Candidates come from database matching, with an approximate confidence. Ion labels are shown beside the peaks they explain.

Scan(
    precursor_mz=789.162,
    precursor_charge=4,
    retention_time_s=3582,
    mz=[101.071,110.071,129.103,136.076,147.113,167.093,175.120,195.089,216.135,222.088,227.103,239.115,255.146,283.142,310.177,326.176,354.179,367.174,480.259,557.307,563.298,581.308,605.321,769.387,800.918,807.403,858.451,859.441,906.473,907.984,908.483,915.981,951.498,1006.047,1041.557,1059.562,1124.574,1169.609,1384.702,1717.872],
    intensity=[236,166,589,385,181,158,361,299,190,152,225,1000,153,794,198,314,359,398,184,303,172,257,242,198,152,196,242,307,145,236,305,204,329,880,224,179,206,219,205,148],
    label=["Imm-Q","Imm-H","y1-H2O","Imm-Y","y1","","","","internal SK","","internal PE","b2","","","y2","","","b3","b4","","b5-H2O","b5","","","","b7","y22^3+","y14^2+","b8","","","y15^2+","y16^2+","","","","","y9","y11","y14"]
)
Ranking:
1) THQLTPEVMSKAIGYLNTGYQRQLNYK (0.99)
Modified residues: none
Theoretical neutral mass: 3152.6077 Da
Share of listed intensity explained: 53%
Bonds covered: 13 of 26
Source protein: Alpha-2-macroglobulin (LOC113922167, A0A6J2D0A8)
Stretches of unproven order: T1-H2, P6-E7, M9-K11, G14-L16, N17-T18, G19-N25

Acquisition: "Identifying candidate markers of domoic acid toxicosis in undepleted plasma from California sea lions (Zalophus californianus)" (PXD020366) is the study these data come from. Material from Zalophus californianus was analysed. Recorded for this sample: material: plasma, undepleted. The digesting enzyme was trypsin. The experiment used Orbitrap Fusion Lumos as its mass spectrometer.